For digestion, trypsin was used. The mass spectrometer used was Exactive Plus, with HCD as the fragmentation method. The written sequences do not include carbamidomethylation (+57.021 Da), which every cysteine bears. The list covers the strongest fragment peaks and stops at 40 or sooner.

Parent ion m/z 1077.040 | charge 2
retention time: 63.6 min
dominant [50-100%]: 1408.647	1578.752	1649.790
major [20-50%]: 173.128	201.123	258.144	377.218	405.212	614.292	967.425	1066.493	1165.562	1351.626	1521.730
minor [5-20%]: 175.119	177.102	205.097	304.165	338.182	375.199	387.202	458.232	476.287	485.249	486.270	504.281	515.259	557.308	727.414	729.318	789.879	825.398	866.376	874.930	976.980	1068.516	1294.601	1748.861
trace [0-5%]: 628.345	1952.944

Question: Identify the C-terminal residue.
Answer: Arginine (R).

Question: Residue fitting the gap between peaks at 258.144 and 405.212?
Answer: The residue mass of phenylalanine (F) is 147.068, which matches the gap of 147.068.

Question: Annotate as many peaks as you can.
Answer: 175.119 [y1 +R], 338.182 [y2 +Y], 485.249 [y3 +F], 614.292 [y4 +E], 729.318 [y5 +D], 866.376 [y6 +H], 967.425 [y7 +T], 1066.493 [y8 +V], 1165.562 [y9 +V], 1294.601 [y10 +E], 1351.626 [y11 +G], 1408.647 [y12 +G], 1521.730 [y13 +L], 1578.752 [y14 +G], 789.879 [y14++], 1649.790 [y15 +A], 825.398 [y15++], 1748.861 [y16 +V], 874.930 [y16++], 1952.944 [y18 +GF], 976.980 [y18++], 201.123 [b2 +TV], 258.144 [b3 +G], 405.212 [b4 +F], 504.281 [b5 +V], 387.202 [b4-H2O], 486.270 [b5-H2O], 557.308 [b6-H2O], 727.414 [b8-H2O], 173.128 [a2], 377.218 [a4], 476.287 [a5], 1068.516 [p-NH3++], 177.102 [int GF-CO], 205.097 [int GF], 304.165 [int VGF], 375.199 [int GFVA]

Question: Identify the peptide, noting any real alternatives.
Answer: TVGFVAGLGGEVVTHDEFYR (confidence 0.99)

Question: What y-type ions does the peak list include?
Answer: y1, y2, y3, y4, y5, y6, y7, y8, y9, y10, y11, y12, y13, y14, y15, y16 and y18.

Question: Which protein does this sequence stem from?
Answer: Oxalate oxidoreductase subunit alpha (Moth_1592, Q2RI41), residues 351 to 370 (not unique: other genes encoding it, 1).